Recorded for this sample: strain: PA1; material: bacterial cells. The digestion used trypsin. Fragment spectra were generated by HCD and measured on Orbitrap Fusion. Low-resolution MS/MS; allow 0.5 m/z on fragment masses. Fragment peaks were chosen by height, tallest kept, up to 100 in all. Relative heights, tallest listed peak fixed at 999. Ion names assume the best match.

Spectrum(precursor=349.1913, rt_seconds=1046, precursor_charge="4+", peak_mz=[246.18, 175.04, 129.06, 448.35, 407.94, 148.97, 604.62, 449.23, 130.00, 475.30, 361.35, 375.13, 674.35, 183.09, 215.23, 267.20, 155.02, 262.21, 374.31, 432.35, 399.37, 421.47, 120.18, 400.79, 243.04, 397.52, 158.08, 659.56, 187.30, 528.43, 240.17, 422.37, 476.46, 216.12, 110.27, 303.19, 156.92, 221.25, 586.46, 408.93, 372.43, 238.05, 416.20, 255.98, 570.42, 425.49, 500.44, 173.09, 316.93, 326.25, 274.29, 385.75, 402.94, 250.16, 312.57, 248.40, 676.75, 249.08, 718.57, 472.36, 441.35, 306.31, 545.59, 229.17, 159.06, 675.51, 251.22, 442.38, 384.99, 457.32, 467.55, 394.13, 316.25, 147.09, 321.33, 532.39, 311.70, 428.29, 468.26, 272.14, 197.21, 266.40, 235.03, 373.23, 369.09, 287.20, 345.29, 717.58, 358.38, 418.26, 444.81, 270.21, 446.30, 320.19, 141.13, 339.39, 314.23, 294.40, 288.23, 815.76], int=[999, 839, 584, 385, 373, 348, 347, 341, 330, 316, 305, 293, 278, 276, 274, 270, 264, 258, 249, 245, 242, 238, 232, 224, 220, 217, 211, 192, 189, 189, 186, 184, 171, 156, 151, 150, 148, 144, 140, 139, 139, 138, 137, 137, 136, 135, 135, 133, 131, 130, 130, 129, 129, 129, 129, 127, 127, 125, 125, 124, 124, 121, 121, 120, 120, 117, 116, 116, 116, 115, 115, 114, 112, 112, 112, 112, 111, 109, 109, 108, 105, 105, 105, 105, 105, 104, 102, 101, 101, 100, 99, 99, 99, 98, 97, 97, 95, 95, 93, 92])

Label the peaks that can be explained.
175.04 = y1 +R, 303.19 = y2 +K, 374.31 = y3 +A, 475.30 = y4 +T, 604.62 = y5 +E, 717.58 = y6 +L, 407.94 = y7²⁺ +P, 361.35 = y9³⁺ +EH, 243.04 = b2 +IE, 314.23 = b3 +A, 339.39 = b6²⁺ +EHP

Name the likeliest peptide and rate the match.
IEAEHPLETAKR [0.99]